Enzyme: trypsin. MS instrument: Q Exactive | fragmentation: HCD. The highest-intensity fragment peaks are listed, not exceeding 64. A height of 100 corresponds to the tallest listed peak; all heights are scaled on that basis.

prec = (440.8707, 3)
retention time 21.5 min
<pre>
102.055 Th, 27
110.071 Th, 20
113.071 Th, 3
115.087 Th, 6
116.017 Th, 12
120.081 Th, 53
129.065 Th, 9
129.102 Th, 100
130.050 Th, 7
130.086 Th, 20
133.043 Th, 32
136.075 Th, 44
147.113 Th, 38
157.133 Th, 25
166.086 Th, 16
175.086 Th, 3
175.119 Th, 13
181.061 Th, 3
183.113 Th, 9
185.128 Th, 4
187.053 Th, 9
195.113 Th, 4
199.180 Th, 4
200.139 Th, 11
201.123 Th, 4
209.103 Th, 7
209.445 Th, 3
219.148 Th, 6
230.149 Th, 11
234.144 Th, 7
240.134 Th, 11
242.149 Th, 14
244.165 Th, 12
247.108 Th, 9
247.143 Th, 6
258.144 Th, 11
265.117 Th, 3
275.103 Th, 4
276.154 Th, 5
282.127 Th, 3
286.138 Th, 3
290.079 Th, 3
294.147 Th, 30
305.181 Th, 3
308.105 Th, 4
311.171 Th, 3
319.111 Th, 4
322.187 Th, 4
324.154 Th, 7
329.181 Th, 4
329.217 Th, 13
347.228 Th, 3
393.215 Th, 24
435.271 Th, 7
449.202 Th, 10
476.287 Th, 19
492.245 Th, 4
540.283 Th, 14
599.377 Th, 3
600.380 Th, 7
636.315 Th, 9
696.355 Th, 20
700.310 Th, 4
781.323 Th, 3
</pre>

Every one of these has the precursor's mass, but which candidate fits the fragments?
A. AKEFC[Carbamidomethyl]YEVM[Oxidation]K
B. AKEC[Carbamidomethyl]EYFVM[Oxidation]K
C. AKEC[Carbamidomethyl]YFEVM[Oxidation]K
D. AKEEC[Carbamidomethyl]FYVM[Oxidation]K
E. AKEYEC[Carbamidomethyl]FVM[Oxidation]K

Chosen: E (AKEYEC[Carbamidomethyl]FVM[Oxidation]K). Per candidate, the matched b and y ions number 5 for A, 7 for B, 5 for C, 5 for D and 9 for E.

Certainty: 99%
Fragment matches: 129.102 is y1-H2O; 120.081 is imm. F; 136.075 is imm. Y; 147.113 is y1; 133.043 is imm. C(cam); 294.147 is y2; 102.055 is imm. E; 393.215 is y3; 130.086 is y1-NH3; 476.287 is y4-CH4SO; 540.283 is y4; 329.217 is y3-CH4SO; 230.149 is y2-CH4SO; 200.139 is b2; 636.315 is y5-CH4SO; 183.113 is b2-NH3; 329.181 is b3; 700.310 is y5; 492.245 is b4; 311.171 is b3-H2O; 781.323 is b6